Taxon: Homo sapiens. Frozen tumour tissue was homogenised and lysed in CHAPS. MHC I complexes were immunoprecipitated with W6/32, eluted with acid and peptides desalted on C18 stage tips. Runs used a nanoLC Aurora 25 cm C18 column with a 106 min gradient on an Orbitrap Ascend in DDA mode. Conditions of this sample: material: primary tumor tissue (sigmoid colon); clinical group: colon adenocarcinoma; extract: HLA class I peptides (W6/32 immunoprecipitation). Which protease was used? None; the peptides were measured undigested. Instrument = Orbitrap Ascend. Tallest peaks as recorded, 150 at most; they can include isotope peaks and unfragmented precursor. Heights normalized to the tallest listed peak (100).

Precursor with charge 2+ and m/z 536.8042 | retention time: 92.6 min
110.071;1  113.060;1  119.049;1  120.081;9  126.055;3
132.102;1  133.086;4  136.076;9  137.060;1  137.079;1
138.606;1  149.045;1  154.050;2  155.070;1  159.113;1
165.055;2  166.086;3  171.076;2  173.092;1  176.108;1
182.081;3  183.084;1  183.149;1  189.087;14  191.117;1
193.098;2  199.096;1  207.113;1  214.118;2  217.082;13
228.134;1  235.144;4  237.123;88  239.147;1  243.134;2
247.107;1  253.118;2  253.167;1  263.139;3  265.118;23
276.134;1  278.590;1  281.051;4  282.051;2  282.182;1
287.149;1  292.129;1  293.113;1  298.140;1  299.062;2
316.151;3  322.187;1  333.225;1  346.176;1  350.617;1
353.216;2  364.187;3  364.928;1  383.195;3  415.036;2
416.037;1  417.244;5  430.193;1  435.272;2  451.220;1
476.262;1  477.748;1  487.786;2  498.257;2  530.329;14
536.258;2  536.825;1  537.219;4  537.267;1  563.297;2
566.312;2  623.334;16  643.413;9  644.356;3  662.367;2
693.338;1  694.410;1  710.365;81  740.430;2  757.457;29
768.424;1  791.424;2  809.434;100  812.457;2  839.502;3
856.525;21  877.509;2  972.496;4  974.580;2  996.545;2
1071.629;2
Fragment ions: y1 +L = 132.10; y3 +RE = 417.24; y4 +L = 530.33; y5 +L = 643.41; y6 +N = 757.46; y7 +V = 856.53; b2 +SE = 217.08; b3 +V = 316.15; b4 +N = 430.19; b7 +LLR = 812.46; y2-H2O = 243.13; y6-NH3 = 740.43; y7-NH3 = 839.50; b3-H2O = 298.14; a2 = 189.09
First choice: SEVNLLREL [99%]
Chemical formula: C46H81N13O16; Calculated monoisotopic mass: 1071.5924 Da; Mass error: +1.3 ppm; Backbone bonds with an ion: 7 of 8; Protein: Serine/threonine-protein kinase Nek2 (NEK2, P51955); Residues: 54-62; Species: Homo sapiens; Neutral mass: 1071.594 Da; Stretches of unproven order: S1-E2
Likely co-fragmented peptide: TYVSGMLRF, 2+, precursor 537.28. Ions: y1 = 166.09; b2 = 265.12; y2 = 322.19; b3 = 364.19; y3 = 435.27; b4 = 451.22; y4 = 566.31; y5 = 623.33; y6 = 710.37; y7 = 809.43; y8 = 972.50